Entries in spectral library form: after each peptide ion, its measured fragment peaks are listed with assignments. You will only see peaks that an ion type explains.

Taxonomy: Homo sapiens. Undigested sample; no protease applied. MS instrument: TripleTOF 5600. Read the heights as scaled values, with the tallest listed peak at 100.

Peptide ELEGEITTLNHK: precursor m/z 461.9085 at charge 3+
102.056 26 a1
110.071 13 immonium H
169.057 10 int EG-H2O
187.067 8 int EG
215.133 44 a2
225.121 43 b2-H2O
243.133 9 b2
284.163 10 y2
298.102 17 int EGE-H2O
316.108 13 int EGE
354.162 22 b3-H2O
357.199 23 y6++
365.187 14 int LNH
381.200 12 y3-NH3
398.210 16 y3
411.194 10 b4-H2O
413.755 7 y7++
455.905 53 precursor-H2O+++
469.259 7 y8-H2O++
494.277 8 y4-NH3
506.771 100 y9++
511.298 19 y4
562.294 48 y10-H2O++
571.300 76 y10++
594.343 11 y5-H2O
612.345 32 y5
695.397 9 y6-H2O
696.374 11 y6-NH3
713.395 49 y6
826.473 14 y7
1123.599 22 y10-H2O
1254.694 7 y11
Estimated confidence: high, 99%

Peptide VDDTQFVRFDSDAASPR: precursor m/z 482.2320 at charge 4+
120.083 28 immonium F
255.141 37 y2-NH3
272.175 67 y2
359.200 99 y3
430.244 100 y4
431.240 22 y4 isotope
501.275 70 y5
559.238 32 b5
867.384 37 b16-H2O++
947.446 20 y9-H2O
961.473 21 b8
1103.504 19 y10-H2O
1220.626 22 y11
1367.708 21 y12
1478.760 26 y13-NH3
1495.706 29 y13
1496.687 39 b13
Estimated confidence: high, 99%